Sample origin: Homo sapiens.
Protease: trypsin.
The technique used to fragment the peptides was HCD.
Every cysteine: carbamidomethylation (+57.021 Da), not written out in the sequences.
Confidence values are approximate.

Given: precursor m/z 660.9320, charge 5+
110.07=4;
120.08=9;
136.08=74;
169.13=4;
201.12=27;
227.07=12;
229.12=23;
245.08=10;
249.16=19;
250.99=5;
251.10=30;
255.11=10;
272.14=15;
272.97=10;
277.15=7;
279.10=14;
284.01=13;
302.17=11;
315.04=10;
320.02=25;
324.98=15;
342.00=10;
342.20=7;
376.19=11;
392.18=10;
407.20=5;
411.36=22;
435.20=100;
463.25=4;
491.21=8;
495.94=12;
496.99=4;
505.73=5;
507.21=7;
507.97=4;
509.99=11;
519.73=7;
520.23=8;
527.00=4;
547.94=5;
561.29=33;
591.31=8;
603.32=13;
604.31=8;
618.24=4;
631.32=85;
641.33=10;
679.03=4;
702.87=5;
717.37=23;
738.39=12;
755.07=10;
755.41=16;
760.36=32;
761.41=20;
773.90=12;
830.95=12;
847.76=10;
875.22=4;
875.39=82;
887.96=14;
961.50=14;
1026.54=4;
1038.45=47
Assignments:
463.25 y5
591.31 y6 +Q
1026.54 y10
702.87 y13 2+ +HQI
738.39 y14 2+ +A
773.90 y15 2+ +A
887.96 y17 2+ +DL
961.50 y18 2+ +F
641.33 y18 3+
679.03 y19 3+ +L
717.37 y20 3+ +D
755.07 y21 3+ +L
847.76 y23 3+ +DY
272.14 b2 +DR
435.20 b3 +Y
631.32 b5 +PV
760.36 b6 +E
875.39 b7 +D
1038.45 b8 +Y
519.73 b8 2+
201.12 y2-NH3
255.11 b2-NH3
407.20 a3
603.32 a5
227.07 ED-H2O internal
229.12 VE internal
245.08 ED internal
249.16 YL-CO internal
251.10 DY-CO internal
277.15 YL internal
279.10 DY internal
342.20 LDL internal
376.19 DLF internal
392.18 DYL internal
491.21 DLFD internal
507.21 VEDY internal
110.07 imm. H
120.08 imm. F
136.08 imm. Y
520.23 b8 2+ isotope
Best match: DRYPVEDYLDLFDLAAHQIHQGLQASSAK, probability 99%
Mods: none; Chemical formula: C147H222N40O47; Calculated mass: 3299.6211 Da; Error: +0.8 ppm; Bonds covered: 16 of 28; Measured neutral mass: 3299.624 Da; Stretches of unproven order: D1-R2, P4-V5, D13-L14, H17-I19, H20-L23, A25-K29